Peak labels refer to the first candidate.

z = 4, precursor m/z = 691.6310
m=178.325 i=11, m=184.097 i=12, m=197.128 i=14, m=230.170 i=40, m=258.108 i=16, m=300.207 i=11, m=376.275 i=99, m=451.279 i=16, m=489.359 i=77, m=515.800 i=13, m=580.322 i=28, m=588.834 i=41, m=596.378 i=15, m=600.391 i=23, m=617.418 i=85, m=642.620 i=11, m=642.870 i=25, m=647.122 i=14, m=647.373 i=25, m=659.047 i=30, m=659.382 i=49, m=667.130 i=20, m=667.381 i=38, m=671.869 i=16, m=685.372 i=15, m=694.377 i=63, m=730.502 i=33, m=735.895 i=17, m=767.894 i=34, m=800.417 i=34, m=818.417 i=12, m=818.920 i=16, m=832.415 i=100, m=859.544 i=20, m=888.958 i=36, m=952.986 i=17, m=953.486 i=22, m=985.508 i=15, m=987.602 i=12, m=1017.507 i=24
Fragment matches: [(376.275, "y1"), (489.359, "y2"), (617.418, "y3"), (730.502, "y4"), (859.544, "y5"), (987.602, "y6"), (451.279, "b4++"), (515.800, "b5++"), (580.322, "b6++"), (694.377, "b7++"), (767.894, "b8++"), (832.415, "b9++"), (888.958, "b10++"), (952.986, "b11++"), (1017.507, "b12++"), (600.391, "y3-NH3"), (685.372, "b7-H2O++"), (258.108, "int QE"), (230.170, "cleaved tag"), (953.486, "b11++ 13C")]
Peptide call: (+229.16)-AQK(+229.16)DEEK(+100.02)M(+15.99)EIQEIQLK(+229.16) [0.90]
Mods: a TMT 6/10/11-plex tag on the N-terminus, a TMT 6/10/11-plex tag on K3, succinylation on K7, oxidation on M8 and a TMT 6/10/11-plex tag on K16 | Chemical formula: C111[13C]12H206N25[15N]3O40S | Mass error: -1.1 ppm | Intensity explained: 65% | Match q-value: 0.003 | Taxon: Mus musculus | Precursor neutral mass: 2762.495 Da

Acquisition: Sampled organism(s): Mus musculus. Digestion protease: trypsin. Note that the instrument was Orbitrap Fusion Lumos.